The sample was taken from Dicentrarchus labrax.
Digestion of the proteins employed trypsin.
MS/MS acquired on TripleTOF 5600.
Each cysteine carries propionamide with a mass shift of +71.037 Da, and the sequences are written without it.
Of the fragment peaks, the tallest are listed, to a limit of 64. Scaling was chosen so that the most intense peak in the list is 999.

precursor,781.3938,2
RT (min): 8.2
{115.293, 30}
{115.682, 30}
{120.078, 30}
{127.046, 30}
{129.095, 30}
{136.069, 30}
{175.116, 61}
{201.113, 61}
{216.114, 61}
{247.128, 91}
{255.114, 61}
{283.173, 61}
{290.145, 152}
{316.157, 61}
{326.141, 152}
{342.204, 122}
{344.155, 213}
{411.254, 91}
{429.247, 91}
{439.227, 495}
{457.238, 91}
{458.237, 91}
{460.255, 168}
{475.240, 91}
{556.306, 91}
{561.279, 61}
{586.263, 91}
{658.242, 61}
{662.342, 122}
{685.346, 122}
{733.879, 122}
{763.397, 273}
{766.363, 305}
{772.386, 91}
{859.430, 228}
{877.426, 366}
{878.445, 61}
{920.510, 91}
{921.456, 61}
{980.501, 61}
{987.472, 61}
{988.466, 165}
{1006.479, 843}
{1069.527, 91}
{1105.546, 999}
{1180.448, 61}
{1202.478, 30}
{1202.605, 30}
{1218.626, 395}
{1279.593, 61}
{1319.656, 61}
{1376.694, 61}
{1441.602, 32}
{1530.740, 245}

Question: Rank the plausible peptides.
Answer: AGGGTIVENTTTGIDR
Estimated confidence: 0.99

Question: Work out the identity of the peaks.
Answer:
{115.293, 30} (?)
{115.682, 30} (?)
{120.078, 30} (?)
{127.046, 30} (?)
{129.095, 30} (?)
{136.069, 30} (?)
{175.116, 61} (y1)
{201.113, 61} (?)
{216.114, 61} (?)
{247.128, 91} (?)
{255.114, 61} (?)
{283.173, 61} (?)
{290.145, 152} (y2)
{316.157, 61} (a5)
{326.141, 152} (b5-H2O)
{342.204, 122} (?)
{344.155, 213} (b5)
{411.254, 91} (?)
{429.247, 91} (?)
{439.227, 495} (y8²⁺)
{457.238, 91} (b6)
{458.237, 91} (?)
{460.255, 168} (y4)
{475.240, 91} (?)
{556.306, 91} (b7)
{561.279, 61} (?)
{586.263, 91} (?)
{658.242, 61} (?)
{662.342, 122} (y6)
{685.346, 122} (b8)
{733.879, 122} (?)
{763.397, 273} (y7)
{766.363, 305} (?)
{772.386, 91} (parent-H2O²⁺)
{859.430, 228} (y8-H2O)
{877.426, 366} (y8)
{878.445, 61} (?)
{920.510, 91} (?)
{921.456, 61} (?)
{980.501, 61} (?)
{987.472, 61} (?)
{988.466, 165} (y9-H2O)
{1006.479, 843} (y9)
{1069.527, 91} (?)
{1105.546, 999} (y10)
{1180.448, 61} (?)
{1202.478, 30} (?)
{1202.605, 30} (?)
{1218.626, 395} (y11)
{1279.593, 61} (?)
{1319.656, 61} (y12)
{1376.694, 61} (y13)
{1441.602, 32} (?)
{1530.740, 245} (?)

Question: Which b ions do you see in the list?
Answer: b5, b6, b7 and b8.

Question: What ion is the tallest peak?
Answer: You are looking at y10 at m/z 1105.546, which corresponds to the last 10 residues (VENTTTGIDR), charge 1+.